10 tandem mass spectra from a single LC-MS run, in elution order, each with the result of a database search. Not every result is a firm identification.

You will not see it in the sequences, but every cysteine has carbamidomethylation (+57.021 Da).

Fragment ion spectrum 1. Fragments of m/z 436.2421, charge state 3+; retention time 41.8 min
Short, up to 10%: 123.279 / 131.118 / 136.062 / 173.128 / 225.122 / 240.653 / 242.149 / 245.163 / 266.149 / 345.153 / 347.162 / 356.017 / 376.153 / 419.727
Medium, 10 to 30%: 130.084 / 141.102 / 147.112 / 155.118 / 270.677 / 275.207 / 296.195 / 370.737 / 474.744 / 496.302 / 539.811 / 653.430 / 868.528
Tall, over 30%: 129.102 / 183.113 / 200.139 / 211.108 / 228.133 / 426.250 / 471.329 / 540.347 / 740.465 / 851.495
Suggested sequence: LNIQSLS[Phospho]PVKK (confidence 98%)
Elemental formula: C55H100N15O19P
Share of listed intensity explained: 65%
Organism: Homo sapiens
Annotation: 740.465 (y7-H3PO4); 228.133 (b2); 200.139 (a2); 129.102 (y1-H2O); 471.329 (y4); 211.108 (b2-NH3); 540.347 (y5-H3PO4); 147.112 (y1); 653.430 (y6-H3PO4); 130.084 (y1-NH3); 275.207 (y2); 474.744 (y8-H2O^2); 868.528 (y8-H3PO4); 270.677 (y5-H3PO4^2); 370.737 (y7-H3PO4^2); 242.149 (int(IQ)); 419.727 (y7^2)

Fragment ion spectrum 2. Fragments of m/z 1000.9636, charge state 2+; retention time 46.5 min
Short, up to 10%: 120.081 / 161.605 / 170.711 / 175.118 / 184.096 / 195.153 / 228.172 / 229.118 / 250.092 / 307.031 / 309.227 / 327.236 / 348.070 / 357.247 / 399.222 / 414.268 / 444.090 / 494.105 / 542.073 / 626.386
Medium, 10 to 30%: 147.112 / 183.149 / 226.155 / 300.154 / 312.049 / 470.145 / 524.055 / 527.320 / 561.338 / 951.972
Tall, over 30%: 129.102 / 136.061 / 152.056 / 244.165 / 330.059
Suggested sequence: KVVEAVNSDS[Phospho]DSEFGIPK (confidence 45%); alternatively KVVEAVNS[Phospho]DSDSEFGIPK (confidence 25%); alternatively KVVEAVNSDSDS[Phospho]EFGIPK (confidence 25%)
Too few site-determining ions to place the modification firmly.
Organism: Homo sapiens
Annotation, assuming the first: 244.165 (y2); 129.102 (y1-H2O); 951.972 (precursor-H3PO4^2); 226.155 (y2-H2O); 147.112 (y1); 561.338 (y5); 300.154 (int(VEA)); 527.320 (b5); 120.081 (F immonium); 626.386 (b6); 399.222 (int(VVEA)); 309.227 (b3-H2O); 327.236 (b3); 414.268 (y4); 228.172 (b2); 357.247 (y3)

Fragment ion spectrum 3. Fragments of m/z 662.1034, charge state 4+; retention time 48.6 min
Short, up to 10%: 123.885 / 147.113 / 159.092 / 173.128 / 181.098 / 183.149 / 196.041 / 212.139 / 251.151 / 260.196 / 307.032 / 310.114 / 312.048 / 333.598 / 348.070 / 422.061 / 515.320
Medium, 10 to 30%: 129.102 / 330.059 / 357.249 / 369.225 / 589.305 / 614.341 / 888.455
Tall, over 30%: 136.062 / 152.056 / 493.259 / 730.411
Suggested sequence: KT[Phospho]PEVVQSTRPIIEGSISQGTPIK (confidence 70%); alternatively KTPEVVQS[Phospho]TRPIIEGSISQGTPIK (confidence 10%); alternatively KTPEVVQSTRPIIEGS[Phospho]ISQGTPIK (confidence 5%)
Too few site-determining ions to place the modification firmly.
Organism: Homo sapiens
Annotation, assuming the first: 730.411 (y7); 357.249 (y3); 129.102 (y1-H2O); 310.114 (b2); 147.113 (y1); 515.320 (y5); 212.139 (b2-H3PO4); 260.196 (y2)

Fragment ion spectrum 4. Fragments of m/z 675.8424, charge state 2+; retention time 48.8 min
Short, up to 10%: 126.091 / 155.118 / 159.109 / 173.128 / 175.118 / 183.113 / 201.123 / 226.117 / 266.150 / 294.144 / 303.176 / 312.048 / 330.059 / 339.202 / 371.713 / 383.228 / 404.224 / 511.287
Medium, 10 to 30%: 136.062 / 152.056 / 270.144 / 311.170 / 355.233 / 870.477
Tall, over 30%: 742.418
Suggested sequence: SLS[Phospho]LQPQLTQR (confidence 85%); alternatively S[Phospho]LSLQPQLTQR (confidence 10%)
Too few site-determining ions to place the modification firmly.
Elemental formula: C54H96N17O21P
Share of listed intensity explained: 74%
Organism: Homo sapiens
Annotation, assuming the first: 742.418 (y6); 870.477 (y7); 270.144 (b3-H3PO4); 511.287 (b5-H3PO4); 173.128 (a2); 383.228 (b4-H3PO4); 371.713 (y6^2); 404.224 (y3); 183.113 (b2-H2O); 201.123 (b2); 175.118 (y1); 226.117 (int(QP)); 339.202 (int(LQP)); 303.176 (y2)

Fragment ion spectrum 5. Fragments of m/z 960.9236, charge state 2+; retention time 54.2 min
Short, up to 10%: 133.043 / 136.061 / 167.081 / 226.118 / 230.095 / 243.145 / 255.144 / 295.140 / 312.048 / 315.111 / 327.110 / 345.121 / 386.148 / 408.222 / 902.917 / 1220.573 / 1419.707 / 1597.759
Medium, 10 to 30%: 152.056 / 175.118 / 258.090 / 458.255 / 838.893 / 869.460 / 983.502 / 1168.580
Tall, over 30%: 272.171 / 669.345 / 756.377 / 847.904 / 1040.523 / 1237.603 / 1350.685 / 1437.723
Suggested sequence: AGPCSLS[Phospho]QGNLSPNWPR (confidence 99%)
Elemental formula: C78H122N25O28PS
Share of listed intensity explained: 87%
Organism: Homo sapiens
Annotation: 669.345 (y5); 756.377 (y6); 1040.523 (y9); 272.171 (y2); 1437.723 (y13-H3PO4); 847.904 (y15-H3PO4^2); 1350.685 (y12-H3PO4); 1237.603 (y11-H3PO4); 869.460 (y7); 258.090 (int(PC)); 983.502 (y8); 1168.580 (y10); 175.118 (y1); 458.255 (y3); 230.095 (int(PC-CO)); 1597.759 (y14-H3PO4); 226.118 (b3); 315.111 (int(GPC)); 255.144 (y2-NH3); 386.148 (b4); 345.121 (int(PCS)); 133.043 (C(cam) immonium); 327.110 (int(PCS-H2O))

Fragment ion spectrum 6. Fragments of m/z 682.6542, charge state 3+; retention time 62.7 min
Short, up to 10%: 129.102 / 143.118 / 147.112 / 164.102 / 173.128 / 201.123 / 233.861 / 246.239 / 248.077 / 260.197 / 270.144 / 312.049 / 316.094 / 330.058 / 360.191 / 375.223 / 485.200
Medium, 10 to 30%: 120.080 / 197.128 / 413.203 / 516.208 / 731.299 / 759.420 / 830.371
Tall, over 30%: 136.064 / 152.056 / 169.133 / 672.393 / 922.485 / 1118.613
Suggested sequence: SLS[Phospho]MDSQVPVYSPSIDLK (confidence 80%); alternatively SLSMDS[Phospho]QVPVYSPSIDLK (confidence 10%); alternatively S[Phospho]LSMDSQVPVYSPSIDLK (confidence 10%)
Too few site-determining ions to place the modification firmly.
Organism: Homo sapiens
Annotation, assuming the first: 922.485 (y8); 169.133 (int(VP-CO)); 672.393 (y6); 1118.613 (y10); 759.420 (y7); 197.128 (int(VP)); 830.371 (b8-H3PO4); 413.203 (int(PSID)); 731.299 (b7-H3PO4); 516.208 (b5-H3PO4); 375.223 (y3); 201.123 (b2); 360.191 (int(PVY)); 260.197 (y2); 173.128 (a2); 129.102 (y1-H2O); 270.144 (b3-H3PO4); 147.112 (y1)

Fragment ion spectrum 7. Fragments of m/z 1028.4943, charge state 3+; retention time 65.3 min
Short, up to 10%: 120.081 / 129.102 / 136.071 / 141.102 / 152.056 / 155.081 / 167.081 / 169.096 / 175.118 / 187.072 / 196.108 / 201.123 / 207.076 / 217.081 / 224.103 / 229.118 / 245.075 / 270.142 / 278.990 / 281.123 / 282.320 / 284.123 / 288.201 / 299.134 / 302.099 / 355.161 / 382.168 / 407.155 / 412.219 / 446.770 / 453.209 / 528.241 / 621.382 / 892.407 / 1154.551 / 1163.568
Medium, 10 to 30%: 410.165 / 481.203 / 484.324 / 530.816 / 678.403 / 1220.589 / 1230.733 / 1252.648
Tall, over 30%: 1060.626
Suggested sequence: GS[Phospho]PGEAPSNIYVEVEDEGLPATLGHPVLR (confidence 85%); alternatively GSPGEAPS[Phospho]NIYVEVEDEGLPATLGHPVLR (confidence 10%)
Too few site-determining ions to place the modification firmly.
Elemental formula: C132H208N35O48P
Share of listed intensity explained: 78%
Organism: Homo sapiens
Annotation, assuming the first: 1060.626 (y10); 481.203 (b6-H3PO4); 530.816 (y10^2); 484.324 (y4); 678.403 (y6); 410.165 (b5-H3PO4); 1230.733 (y12); 224.103 (b3-H3PO4); 892.407 (b10-H3PO4); 175.118 (y1); 1154.551 (b12-H3PO4); 284.123 (int(PGE)); 446.770 (y8^2); 245.075 (int(ED)); 355.161 (int(PGEA)); 621.382 (y5); 412.219 (int(PSNI)); 281.123 (b4-H3PO4); 288.201 (y2); 299.134 (int(PSN)); 229.118 (int(VE)); 169.096 (int(AP)); 187.072 (int(GE)); 302.099 (int(DEG)); 155.081 (int(PG)); 217.081 (int(ED-CO)); 270.142 (int(PAT)); 201.123 (int(VE-CO)); 141.102 (int(AP-CO))

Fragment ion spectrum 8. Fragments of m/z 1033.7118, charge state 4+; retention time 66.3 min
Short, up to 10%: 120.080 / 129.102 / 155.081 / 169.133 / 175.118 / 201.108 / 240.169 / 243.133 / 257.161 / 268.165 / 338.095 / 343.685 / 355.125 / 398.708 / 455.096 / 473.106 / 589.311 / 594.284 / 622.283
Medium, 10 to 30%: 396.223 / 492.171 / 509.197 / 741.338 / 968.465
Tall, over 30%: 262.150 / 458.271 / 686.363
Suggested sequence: [Gln->pyro-Glu]-QNEPGLQTEDVQKPPLQMDNSVFLDDDS[Phospho]NQPMPVSR (confidence 25%); alternatively [Gln->pyro-Glu]-QNEPGLQTEDVQKPPLQMDNS[Phospho]VFLDDDSNQPMPVSR (confidence 20%); alternatively [Gln->pyro-Glu]-QNEPGLQT[Phospho]EDVQKPPLQMDNSVFLDDDSNQPMPVSR (confidence 10%)
Too few site-determining ions to place the modification firmly.
Annotation, assuming the first: 458.271 (y4); 686.363 (y6); 262.150 (y2); 509.197 (b5); 396.223 (int(PGLQ)); 492.171 (b5-NH3); 120.080 (F immonium); 175.118 (y1); 622.283 (b6); 589.311 (y5); 155.081 (int(PG)); 355.125 (b3); 594.284 (a6); 398.708 (y7-H2O^2); 343.685 (y6^2); 338.095 (b3-NH3); 257.161 (int(QK)); 268.165 (int(PGL))

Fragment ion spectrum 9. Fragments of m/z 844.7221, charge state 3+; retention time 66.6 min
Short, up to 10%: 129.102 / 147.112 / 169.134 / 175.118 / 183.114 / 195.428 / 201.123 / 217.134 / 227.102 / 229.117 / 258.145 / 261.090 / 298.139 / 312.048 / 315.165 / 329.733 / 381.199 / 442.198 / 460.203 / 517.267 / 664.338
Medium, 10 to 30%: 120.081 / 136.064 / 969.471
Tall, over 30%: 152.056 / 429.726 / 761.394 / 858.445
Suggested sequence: LGSSDILNYS[Phospho]GNLMEPPFQNQK (confidence 60%); alternatively LGSSDILNY[Phospho]SGNLMEPPFQNQK (confidence 25%); alternatively LGSS[Phospho]DILNYSGNLMEPPFQNQK (confidence 5%)
Too few site-determining ions to place the modification firmly.
Organism: Homo sapiens
Annotation, assuming the first: 858.445 (y7); 429.726 (y7^2); 761.394 (y6); 969.471 (y8-H2O); 120.081 (F immonium); 664.338 (y5); 381.199 (y6^2); 460.203 (b5); 227.102 (int(EP)); 442.198 (b5-H2O); 261.090 (int(ME)); 229.117 (int(DI)); 517.267 (y4); 129.102 (y1-H2O); 258.145 (b3); 147.112 (y1); 201.123 (int(DI-CO))

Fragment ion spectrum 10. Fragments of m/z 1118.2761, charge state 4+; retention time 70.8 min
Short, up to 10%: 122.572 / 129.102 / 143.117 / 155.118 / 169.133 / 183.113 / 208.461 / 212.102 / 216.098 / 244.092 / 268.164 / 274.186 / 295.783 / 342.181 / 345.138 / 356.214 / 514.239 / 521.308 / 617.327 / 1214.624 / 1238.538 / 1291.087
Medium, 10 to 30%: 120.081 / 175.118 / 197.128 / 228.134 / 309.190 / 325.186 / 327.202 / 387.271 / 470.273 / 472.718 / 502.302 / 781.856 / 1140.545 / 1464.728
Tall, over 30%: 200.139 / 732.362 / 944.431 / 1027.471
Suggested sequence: QVVPPFKPNISGEFGLDNFDSQFTNEPVQLT[Phospho]PDDDDIVR (confidence 90%)
Elemental formula: C196H294N49O69P
Share of listed intensity explained: 92%
Organism: Homo sapiens
Annotation: 944.431 (y8); 1027.471 (y17^2); 200.139 (a2); 732.362 (y6); 1464.728 (y13-H3PO4); 228.134 (b2); 325.186 (int(PNI)); 1140.545 (y10-H3PO4); 781.856 (y13^2); 309.190 (b3-H2O); 327.202 (b3); 120.081 (F immonium); 470.273 (int(PPFK)); 472.718 (y8^2); 197.128 (int(VP)); 502.302 (y4); 175.118 (y1); 387.271 (y3); 1238.538 (y10); 617.327 (y5); 169.133 (int(VP-CO)); 521.308 (b5); 514.239 (y9-H3PO4^2); 342.181 (int(PPF)); 244.092 (int(NE)); 274.186 (y2); 216.098 (int(SQ)); 345.138 (int(TNE)); 212.102 (int(PN))

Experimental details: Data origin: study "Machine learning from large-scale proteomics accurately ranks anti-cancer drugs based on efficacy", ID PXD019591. Sample: Homo sapiens. Experimental condition: material: cancer cell line. Proteolysis was carried out with trypsin. Run on Q Exactive Plus.